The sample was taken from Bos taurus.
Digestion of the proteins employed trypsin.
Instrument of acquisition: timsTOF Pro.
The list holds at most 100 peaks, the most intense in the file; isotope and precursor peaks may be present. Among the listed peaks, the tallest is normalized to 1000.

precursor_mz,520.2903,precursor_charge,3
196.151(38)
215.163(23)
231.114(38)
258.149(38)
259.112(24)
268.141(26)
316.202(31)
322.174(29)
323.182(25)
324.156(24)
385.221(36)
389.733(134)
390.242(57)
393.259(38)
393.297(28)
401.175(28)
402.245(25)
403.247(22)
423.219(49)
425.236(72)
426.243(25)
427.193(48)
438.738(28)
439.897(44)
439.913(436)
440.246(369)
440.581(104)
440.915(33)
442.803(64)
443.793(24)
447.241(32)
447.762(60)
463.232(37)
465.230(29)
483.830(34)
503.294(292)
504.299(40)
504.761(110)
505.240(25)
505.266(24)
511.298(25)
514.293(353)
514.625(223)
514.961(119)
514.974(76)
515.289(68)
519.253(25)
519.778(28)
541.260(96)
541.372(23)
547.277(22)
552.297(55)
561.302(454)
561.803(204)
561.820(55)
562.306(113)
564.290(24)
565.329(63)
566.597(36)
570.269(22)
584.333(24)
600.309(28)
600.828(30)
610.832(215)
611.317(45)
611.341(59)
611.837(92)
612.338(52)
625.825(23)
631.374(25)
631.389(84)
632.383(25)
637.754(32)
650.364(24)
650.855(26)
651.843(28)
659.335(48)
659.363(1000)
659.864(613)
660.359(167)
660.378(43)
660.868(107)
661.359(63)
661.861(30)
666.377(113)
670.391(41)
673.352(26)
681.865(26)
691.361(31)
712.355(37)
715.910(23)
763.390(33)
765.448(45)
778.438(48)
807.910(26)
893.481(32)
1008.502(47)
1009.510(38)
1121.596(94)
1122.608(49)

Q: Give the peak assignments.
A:
y(3) 402.245
y(4) 503.294
y(5) 631.389
y(5)^2 316.202
y(6)^2 389.733
y(7) 893.481
y(7)^2 447.241
y(8) 1008.502
y(8)^2 504.761
y(9) 1121.596
y(9)^2 561.302
y(10)^2 610.832
y(11)^2 659.363
y(11)^3 439.913
y(12)^2 715.910
b(6) 666.377
y(3)-NH3 385.221
y(7)-NH3^2 438.738
y(9)-H2O^2 552.297
y(11)-H2O^2 650.364
y(11)-NH3^2 650.855
b(3)-NH3 322.174
b(7)-H2O 763.390
p-H2O^3 514.293
y(11)^3 iso1 440.246
y(11)^3 iso2 440.581
y(11)^3 iso3 440.915
y(4) iso1 504.299
y(8)^2 iso1 505.266
p-H2O^3 iso1 514.625
p-H2O^3 iso2 514.961
y(9)^2 iso1 561.803
y(9)^2 iso2 562.306
y(11)^2 iso1 659.864
y(11)^2 iso2 660.359
y(8) iso1 1009.510
y(9) iso1 1122.608

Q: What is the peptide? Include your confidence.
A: QLPVLDDFKTQVR
Probability: 99%
Runners-up: none